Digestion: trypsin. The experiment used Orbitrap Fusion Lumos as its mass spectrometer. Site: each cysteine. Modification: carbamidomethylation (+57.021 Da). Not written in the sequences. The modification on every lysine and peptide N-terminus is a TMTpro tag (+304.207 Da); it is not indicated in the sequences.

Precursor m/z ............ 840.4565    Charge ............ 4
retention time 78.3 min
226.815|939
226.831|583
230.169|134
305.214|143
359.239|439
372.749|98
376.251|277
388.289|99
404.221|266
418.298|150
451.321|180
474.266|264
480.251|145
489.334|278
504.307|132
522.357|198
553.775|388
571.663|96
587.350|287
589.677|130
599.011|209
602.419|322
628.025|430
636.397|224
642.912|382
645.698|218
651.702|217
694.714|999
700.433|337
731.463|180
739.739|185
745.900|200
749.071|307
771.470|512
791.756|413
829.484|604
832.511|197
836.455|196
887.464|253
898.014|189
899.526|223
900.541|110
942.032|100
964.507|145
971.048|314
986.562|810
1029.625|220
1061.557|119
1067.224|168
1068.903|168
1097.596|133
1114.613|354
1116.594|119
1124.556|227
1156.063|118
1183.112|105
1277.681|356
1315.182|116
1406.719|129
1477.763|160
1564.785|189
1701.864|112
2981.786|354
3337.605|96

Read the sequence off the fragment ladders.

Neutral precursor mass: 3357.797 Da, from m/z 840.4565 at charge 4+.

y ions, from the C-terminus, starting at water plus a proton (19.018):
y? 359.239: +340.221 = a stretch that the mass alone does not identify
y? 474.266: +115.027 = D
y? 587.350: +113.084 = L/I
y? 700.433: +113.083 = L/I
y? 771.470: +71.037 = A
y? 899.526: +128.056 = Q
y? 986.562: +87.036 = S
y? 1114.613: +128.051 = Q
y? 1277.681: +163.068 = Y
y? 1406.719: +129.038 = E
y? 1477.763: +71.044 = A
y? 1564.785: +87.022 = S
Last y ion to MH+: 1794.02 = a stretch that the mass alone does not identify

b ladder (N-terminus first), start = proton (1.007):
b1 376.251: +375.244 = A with the terminal +304.21
b2 489.334: +113.083 = L/I
b3 602.419: +113.085 = L/I
b4 731.463: +129.044 = E
b5 832.511: +101.048 = T

b 832.511 plus y 1564.785 differs from the neutral mass plus two protons by 962.52 = a stretch that the mass alone does not identify

These singly charged ions give only part of the sequence: ALLET<gap 962.52>SAEYQSQALLD<gap 340.221>. Leu and Ile weigh the same, so both are written L.

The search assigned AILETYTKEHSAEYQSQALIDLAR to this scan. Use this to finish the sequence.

The gap of 962.52 is YTK(+304.21)EH, calculated 962.515.
The gap of 340.221 is LAR, calculated 340.222.
Peptide mass: 3357.807 Da (calculated).

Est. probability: 99%
Annotated peaks: 305.21 = cleaved tag | 359.24 = y3 | 376.25 = b1 | 474.27 = y4 | 489.33 = b2 | 587.35 = y5 | 599.01 = b10+++ | 602.42 = b3 | 628.03 = b11+++ | 651.70 = b12+++ | 694.71 = b13+++ | 700.43 = y6 | 731.46 = b4 | 749.07 = b14+++ | 771.47 = y7 | 791.76 = b15+++ | 829.48 = b9++ | 832.51 = b5 | 898.01 = b10++ | 899.53 = y8 | 986.56 = y9 | 1097.60 = y10-NH3 | 1114.61 = y10 | 1277.68 = y11 | 1406.72 = y12 | 1477.76 = y13 | 1564.79 = y14 | 1701.86 = y15